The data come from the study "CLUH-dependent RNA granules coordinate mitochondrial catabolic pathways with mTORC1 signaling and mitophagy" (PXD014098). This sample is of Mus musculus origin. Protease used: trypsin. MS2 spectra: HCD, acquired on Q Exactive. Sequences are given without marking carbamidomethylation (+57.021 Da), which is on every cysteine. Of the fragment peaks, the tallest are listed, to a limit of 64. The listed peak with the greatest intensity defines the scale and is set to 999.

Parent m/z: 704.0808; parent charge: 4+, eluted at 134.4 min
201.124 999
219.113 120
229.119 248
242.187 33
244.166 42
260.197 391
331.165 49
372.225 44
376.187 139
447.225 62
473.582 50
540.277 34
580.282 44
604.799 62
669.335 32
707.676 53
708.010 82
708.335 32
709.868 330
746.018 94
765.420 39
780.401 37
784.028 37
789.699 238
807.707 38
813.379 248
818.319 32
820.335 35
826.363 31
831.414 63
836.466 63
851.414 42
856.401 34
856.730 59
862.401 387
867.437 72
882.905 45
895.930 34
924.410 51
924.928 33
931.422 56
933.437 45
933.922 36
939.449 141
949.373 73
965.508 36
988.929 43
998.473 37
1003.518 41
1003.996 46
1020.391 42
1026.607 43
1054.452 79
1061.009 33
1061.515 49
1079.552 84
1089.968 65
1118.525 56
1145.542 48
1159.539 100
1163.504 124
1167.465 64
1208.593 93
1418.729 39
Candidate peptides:
* DIFAMDDKSENEPIENEAARYDLK [99%]
Mods: none
Theoretical neutral mass: 2812.2862 Da
Mass error: +2.8 ppm
Share of listed intensity explained: 73%
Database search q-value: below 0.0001
Annotation:
* 260.197 = y2
* 765.420 = y6
* 836.466 = y7
* 965.508 = y8
* 1079.552 = y9
* 540.277 = y9 2+
* 1208.593 = y10
* 604.799 = y10 2+
* 1418.729 = y12
* 709.868 = y12 2+
* 473.582 = y12 3+
* 831.414 = y14 2+
* 895.930 = y15 2+
* 939.449 = y16 2+
* 669.335 = y17 3+
* 1061.009 = y18 2+
* 707.676 = y18 3+
* 1118.525 = y19 2+
* 746.018 = y19 3+
* 789.699 = y20 3+
* 813.379 = y21 3+
* 862.401 = y22 3+
* 229.119 = b2
* 376.187 = b3
* 447.225 = b4
* 242.187 = y2-H2O
* 201.124 = a2
* 219.113 = internal-FA
* 331.165 = internal-DKS
* 708.010 = y18 3+ isotope
* 1061.515 = y18 2+ isotope